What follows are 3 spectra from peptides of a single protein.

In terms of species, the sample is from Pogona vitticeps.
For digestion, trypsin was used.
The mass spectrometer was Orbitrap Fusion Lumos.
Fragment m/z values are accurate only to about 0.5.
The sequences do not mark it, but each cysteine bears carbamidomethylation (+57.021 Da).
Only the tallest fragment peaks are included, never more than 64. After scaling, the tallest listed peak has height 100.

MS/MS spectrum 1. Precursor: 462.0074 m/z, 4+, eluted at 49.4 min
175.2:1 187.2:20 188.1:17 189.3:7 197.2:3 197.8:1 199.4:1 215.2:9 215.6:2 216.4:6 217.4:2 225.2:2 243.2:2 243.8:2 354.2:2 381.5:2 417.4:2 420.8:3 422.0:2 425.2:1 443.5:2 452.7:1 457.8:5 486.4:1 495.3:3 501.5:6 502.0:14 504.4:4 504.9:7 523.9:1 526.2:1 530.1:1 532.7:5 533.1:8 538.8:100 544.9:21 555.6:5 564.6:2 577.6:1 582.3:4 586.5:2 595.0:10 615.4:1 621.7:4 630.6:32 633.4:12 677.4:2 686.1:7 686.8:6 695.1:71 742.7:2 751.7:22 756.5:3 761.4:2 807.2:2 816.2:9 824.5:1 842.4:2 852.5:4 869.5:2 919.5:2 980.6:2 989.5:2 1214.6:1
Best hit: TIELEALRGTKESLER, very strong
Annotated peaks:
417.4,y3
504.4,y4
633.4,y5
761.4,y6
595.0,y10^2
630.6,y11^2
420.8,y11^3
695.1,y12^2
751.7,y13^2
501.5,y13^3
816.2,y14^2
582.3,y15^3
215.2,b2
686.1,y12-H2O^2
807.2,y14-H2O^2
197.2,b2-H2O
187.2,a2

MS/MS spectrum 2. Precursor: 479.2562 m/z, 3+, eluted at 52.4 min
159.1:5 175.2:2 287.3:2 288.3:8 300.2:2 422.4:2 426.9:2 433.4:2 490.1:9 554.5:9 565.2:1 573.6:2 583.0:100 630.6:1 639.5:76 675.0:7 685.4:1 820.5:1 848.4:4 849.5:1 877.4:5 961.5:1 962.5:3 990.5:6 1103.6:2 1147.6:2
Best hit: SAIGELYEREIR, very strong
Annotated peaks:
175.2,y1
288.3,y2
433.4,y6^2
490.1,y7^2
554.5,y8^2
583.0,y9^2
639.5,y10^2
675.0,y11^2
159.1,b2
848.4,y6-NH3
1147.6,y9-NH3
849.5,y6-NH3+i

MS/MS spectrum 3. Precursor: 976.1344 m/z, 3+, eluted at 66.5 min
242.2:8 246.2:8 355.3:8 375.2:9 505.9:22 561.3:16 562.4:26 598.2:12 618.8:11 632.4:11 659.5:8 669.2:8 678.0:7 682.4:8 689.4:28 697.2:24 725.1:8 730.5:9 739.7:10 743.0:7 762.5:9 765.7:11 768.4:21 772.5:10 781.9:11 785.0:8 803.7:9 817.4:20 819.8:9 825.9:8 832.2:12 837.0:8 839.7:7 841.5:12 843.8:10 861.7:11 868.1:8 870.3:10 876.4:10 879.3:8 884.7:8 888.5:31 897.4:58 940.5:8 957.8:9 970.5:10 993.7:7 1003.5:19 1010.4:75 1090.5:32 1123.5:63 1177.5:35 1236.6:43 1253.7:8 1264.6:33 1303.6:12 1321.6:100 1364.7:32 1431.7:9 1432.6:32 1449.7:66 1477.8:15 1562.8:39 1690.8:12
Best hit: SHEDEVAELLLQIQGSSSDAQGAWEAR, very strong
Annotated peaks:
246.2,y2
375.2,y3
561.3,y4
632.4,y5
689.4,y6
817.4,y7
888.5,y8
1003.5,y9
1090.5,y10
1177.5,y11
1264.6,y12
1321.6,y13
1449.7,y14
725.1,y14^2
1562.8,y15
781.9,y15^2
1690.8,y16
598.2,b5
697.2,b6
768.4,b7
897.4,b8
1010.4,b9
505.9,b9^2
1123.5,b10
562.4,b10^2
1236.6,b11
618.8,b11^2
1364.7,b12
1477.8,b13
739.7,b13^2
803.7,b14^2
832.2,b15^2
1303.6,y13-H2O
1432.6,y14-NH3
837.0,y16-H2O^2
879.3,b8-H2O
730.5,b13-H2O^2
970.5,precursor-H2O^3

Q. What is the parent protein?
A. Neurofilament heavy polypeptide (NEFH, A0A6J0UED7).

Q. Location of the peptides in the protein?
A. SAIGELYEREIR (143-154), SHEDEVAELLLQIQGSSSDAQGAWEAR (236-262), TIELEALRGTKESLER (332-347).

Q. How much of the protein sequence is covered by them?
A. Coverage by residue: 55 of 925 (6%).